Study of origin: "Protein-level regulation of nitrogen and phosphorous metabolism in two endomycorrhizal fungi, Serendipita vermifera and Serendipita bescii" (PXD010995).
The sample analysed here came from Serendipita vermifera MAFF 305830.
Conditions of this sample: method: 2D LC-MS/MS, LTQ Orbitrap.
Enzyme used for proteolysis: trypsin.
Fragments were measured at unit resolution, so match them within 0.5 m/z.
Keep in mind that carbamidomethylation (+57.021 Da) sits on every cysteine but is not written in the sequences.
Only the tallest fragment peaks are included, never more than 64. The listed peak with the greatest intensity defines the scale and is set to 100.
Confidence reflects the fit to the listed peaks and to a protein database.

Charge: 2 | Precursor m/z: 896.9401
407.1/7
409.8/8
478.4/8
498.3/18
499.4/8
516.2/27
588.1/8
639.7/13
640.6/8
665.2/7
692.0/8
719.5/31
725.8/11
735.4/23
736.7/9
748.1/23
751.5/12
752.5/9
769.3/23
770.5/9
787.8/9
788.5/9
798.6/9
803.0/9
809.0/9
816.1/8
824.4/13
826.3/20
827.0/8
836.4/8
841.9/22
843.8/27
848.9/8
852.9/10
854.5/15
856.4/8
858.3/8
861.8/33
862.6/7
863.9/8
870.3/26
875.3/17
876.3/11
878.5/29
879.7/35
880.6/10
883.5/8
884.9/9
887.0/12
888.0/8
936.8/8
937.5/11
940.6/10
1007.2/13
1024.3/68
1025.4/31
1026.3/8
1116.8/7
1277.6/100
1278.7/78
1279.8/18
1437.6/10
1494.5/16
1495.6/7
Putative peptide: AAGVGCPGVSTTFAQQNK
Reliability: 99%
Not ruled out: none in contention
Explained intensity: 50% | Backbone bonds with an ion: 9 of 17 | Protein's organism: Serendipita vermifera | Observed mass: 1791.866 Da | Order taken from the database: A2-V4, P7-V9, A14-K18
Assignments: y5 at 588.1; y6 at 735.4; y7 at 836.4; y8 at 937.5; y9 at 1024.3; y12 at 1277.6; y13 at 1437.6; y13++ at 719.5; y14 at 1494.5; y14++ at 748.1; y17++ at 861.8; b6 at 516.2; b9 at 769.3; b10 at 856.4; b6-H2O at 498.3; b9 M+1 at 770.5; y9 M+1 at 1025.4; y12 M+1 at 1278.7; y14 M+1 at 1495.6